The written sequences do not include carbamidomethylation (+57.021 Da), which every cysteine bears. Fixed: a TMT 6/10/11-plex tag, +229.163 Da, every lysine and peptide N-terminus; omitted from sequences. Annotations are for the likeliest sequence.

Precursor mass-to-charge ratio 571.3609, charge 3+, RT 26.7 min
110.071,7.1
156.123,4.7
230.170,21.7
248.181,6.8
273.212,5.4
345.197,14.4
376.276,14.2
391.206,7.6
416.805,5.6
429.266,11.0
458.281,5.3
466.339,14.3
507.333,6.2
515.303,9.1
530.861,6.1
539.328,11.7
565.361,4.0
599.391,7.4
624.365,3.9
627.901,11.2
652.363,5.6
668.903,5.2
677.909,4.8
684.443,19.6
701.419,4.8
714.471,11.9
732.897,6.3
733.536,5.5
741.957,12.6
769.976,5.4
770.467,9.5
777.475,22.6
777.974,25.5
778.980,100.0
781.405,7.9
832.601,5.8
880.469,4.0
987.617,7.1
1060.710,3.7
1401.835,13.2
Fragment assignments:
376.276  y1+ +K
733.536  y2+ +K
832.601  y3+ +V
416.805  y3++
466.339  y4++ +V
1060.710  y5+ +E
530.861  y5++
599.391  y6++ +H
627.901  y7++ +G
684.443  y8++ +I
345.197  b1+ +D
458.281  b2+ +I
515.303  b3+ +G
652.363  b4+ +H
781.405  b5+ +E
391.206  b5++
880.469  b6+ +V
668.903  b8++ +VK
624.365  a4+
565.361  parent-H2O+++
110.071  immonium H
230.170  whole tag
Best hit: DIGHEVVKK
Confidence: confident, 99%
Calculated monoisotopic mass: 1711.0601 Da
Mass error: +0.5 ppm
Share of listed intensity explained: 41%
Protein: Hydroxysteroid 17-beta dehydrogenase 4 (HSD17B4, A0ABI7YI61)
Species: Felis catus

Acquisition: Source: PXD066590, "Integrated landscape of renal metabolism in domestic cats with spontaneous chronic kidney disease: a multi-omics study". Sample source (organism): Felis catus. Sample details: material: kidney medulla. Protease used: trypsin. The mass spectrometer was Orbitrap Fusion Lumos.